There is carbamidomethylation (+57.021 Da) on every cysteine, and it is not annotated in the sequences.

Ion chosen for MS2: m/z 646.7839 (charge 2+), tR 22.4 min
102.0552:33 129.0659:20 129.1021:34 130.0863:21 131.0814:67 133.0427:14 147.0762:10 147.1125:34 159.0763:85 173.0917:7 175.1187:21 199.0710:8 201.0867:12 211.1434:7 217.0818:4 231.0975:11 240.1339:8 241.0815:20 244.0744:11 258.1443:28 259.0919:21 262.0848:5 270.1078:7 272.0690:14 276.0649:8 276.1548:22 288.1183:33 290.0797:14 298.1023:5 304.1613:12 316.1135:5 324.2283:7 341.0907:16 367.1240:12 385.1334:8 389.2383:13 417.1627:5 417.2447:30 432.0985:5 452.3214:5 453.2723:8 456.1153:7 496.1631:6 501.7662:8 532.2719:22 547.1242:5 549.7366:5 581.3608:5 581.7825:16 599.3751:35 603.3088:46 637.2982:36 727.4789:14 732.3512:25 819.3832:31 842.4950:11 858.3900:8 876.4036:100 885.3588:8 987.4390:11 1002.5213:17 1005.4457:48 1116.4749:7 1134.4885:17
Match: SAEEGSEADLER
Estimated probability: 0.99
Calculated monoisotopic mass: 1291.5528 Da
Precursor mass error: +0.3 ppm
Intensity explained: 59%
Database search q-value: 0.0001
Stretches of unproven order: S1-A2
Identified fragments: {"102.06": "immonium E", "131.08": "a2+", "159.08": "b2+", "173.09": "internal-AE-CO", "175.12": "y1+", "199.07": "internal-SE-H2O", "201.09": "internal-AE", "217.08": "internal-SE", "231.10": "internal-EE-CO", "241.08": "internal-EE-H2O", "259.09": "internal-EE", "270.11": "b3-H2O+", "288.12": "b3+", "298.10": "internal-EEG-H2O", "304.16": "y2+", "316.11": "internal-EEG", "417.16": "b4+", "417.24": "y3+", "532.27": "y4+", "603.31": "y5+", "732.35": "y6+", "819.38": "y7+", "858.39": "y8-H2O+", "876.40": "y8+", "987.44": "y9-H2O+", "1005.45": "y9+", "1116.47": "y10-H2O+", "1134.49": "y10+"}

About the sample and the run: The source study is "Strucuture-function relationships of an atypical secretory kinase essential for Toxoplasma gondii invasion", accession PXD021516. Source organism: Toxoplasma gondii GT1. Peptides were produced with trypsin as the protease. The peptides were measured on Q Exactive Plus.